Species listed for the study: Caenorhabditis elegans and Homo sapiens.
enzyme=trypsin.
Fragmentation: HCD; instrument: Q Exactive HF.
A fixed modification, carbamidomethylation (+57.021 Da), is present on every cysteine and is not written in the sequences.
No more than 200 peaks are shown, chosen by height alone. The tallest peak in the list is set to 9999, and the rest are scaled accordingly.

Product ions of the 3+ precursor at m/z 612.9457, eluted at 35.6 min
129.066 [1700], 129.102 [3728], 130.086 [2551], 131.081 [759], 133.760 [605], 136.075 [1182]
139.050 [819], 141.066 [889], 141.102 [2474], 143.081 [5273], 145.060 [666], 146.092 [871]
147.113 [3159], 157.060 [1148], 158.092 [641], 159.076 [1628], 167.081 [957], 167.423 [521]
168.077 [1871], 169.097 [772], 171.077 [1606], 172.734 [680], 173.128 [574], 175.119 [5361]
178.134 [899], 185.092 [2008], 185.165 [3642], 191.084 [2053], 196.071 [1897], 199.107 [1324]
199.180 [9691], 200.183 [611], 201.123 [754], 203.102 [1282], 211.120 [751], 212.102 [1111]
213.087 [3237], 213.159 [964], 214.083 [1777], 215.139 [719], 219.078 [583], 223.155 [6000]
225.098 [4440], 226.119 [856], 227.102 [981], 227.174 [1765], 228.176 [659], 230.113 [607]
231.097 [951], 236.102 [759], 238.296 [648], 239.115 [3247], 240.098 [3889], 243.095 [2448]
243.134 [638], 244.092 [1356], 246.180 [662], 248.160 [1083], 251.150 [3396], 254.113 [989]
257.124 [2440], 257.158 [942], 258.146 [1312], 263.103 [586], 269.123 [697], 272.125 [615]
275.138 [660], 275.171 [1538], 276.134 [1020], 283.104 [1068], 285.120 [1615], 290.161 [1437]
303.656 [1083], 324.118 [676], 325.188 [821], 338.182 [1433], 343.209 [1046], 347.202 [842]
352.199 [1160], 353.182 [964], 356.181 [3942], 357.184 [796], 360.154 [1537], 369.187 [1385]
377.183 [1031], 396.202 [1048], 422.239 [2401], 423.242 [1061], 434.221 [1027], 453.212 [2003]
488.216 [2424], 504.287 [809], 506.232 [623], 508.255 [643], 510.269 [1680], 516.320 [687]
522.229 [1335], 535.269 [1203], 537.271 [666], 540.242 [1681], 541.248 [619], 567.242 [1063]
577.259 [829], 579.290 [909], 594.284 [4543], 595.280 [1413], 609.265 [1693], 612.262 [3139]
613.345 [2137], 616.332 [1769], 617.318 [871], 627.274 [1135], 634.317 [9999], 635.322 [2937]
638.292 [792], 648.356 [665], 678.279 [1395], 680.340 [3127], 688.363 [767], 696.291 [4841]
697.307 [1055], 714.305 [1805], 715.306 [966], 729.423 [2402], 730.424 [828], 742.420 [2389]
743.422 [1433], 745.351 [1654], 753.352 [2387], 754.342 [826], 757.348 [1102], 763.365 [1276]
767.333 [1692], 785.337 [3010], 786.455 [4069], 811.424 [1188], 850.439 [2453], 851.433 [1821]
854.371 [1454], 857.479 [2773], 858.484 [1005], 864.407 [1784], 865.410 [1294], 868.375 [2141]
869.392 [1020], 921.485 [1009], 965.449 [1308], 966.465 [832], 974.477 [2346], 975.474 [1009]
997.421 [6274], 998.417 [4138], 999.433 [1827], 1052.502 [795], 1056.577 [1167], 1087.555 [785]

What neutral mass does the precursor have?
The value is 1835.815 Da, the product of (m/z − 1.00728) and 3.

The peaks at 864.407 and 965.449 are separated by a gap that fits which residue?
Delta = 101.042; match: threonine (T) (residue mass 101.048).

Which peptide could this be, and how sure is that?
HSLN[+0.9840]SSSASTTEPDFQK
Match confidence: 99%

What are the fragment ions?
y(1)-H2O = 129.102 | y(1)-NH3 = 130.086 | y(1) = 147.113 | b(2) = 225.098 | y(2)-H2O = 257.158 | y(2)-NH3 = 258.146 | y(2) = 275.171 | b(3) = 338.182 | internal PDF = 360.154 | y(3) = 422.239 | y(3) 13C = 423.242 | b(4) = 453.212 | internal PDFQ = 488.216 | b(5)-H2O = 522.229 | y(4) = 537.271 | b(5) = 540.242 | b(5) 13C = 541.248 | b(6)-H2O = 609.265 | b(6) = 627.274 | y(5) = 634.317 | y(5) 13C = 635.322 | b(7)-H2O = 696.291 | b(7) = 714.305 | b(7) 13C = 715.306 | y(6)-H2O = 745.351 | a(8) = 757.348 | y(6) = 763.365 | b(8)-H2O = 767.333 | b(8) = 785.337 | b(9)-H2O = 854.371 | y(7) = 864.407 | y(7) 13C = 865.410 | y(8) = 965.449

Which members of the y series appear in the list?
y1, y2, y3, y4, y5, y6, y7 and y8.

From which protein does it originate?
Leucine-rich PPR motif-containing protein, mitochondrial (LRPPRC, P42704, Homo sapiens), residues 1021 to 1037.

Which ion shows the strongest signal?
At m/z 634.317 the ion is y(5), which denotes the last 5 residues (PDFQK), charge 1+.